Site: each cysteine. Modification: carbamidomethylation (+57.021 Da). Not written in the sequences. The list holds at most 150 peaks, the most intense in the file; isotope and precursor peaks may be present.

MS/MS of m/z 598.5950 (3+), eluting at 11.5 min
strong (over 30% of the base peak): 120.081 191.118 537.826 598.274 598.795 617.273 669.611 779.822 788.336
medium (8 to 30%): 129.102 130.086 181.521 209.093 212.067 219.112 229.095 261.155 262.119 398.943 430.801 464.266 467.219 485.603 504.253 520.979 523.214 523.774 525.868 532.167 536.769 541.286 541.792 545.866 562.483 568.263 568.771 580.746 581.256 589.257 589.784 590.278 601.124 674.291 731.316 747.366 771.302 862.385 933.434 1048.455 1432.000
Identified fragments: 261.155 (y2) | 747.366 (y6) | 862.385 (y7) | 933.434 (y8) | 467.219 (y8 2+) | 1048.455 (y9) | 617.273 (y11 2+) | 674.291 (y12 2+) | 731.316 (y13 2+) | 788.336 (y14 2+) | 219.112 (b2) | 129.102 (y1-H2O) | 130.086 (y1-NH3) | 779.822 (y14-NH3 2+) | 191.118 (a2) | 229.095 (int NN) | 262.119 (int FN) | 120.081 (immonium F)
Interpretation: AFNNNGQDADDKENNK
Estimated probability: 0.99
Modified residues: none | Theoretical neutral mass: 1792.7612 Da | Precursor error: +1.1 ppm | Share of listed intensity explained: 42% | Backbone bonds with an ion: 9 of 15 | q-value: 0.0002 | From protein: Uncharacterized protein (KIW84_052904, A0A9D4WRB0) | Taxon: Pisum sativum | Observed mass: 1792.763 Da | Order not fixed by the main ion series: A1-F2, G6-Q7, D11-N14, N15-K16

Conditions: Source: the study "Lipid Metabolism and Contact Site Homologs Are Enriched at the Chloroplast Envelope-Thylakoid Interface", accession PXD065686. The analysed material came from Lathyrus oleraceus. Proteolytic enzyme: trypsin. Recorded on Orbitrap Eclipse.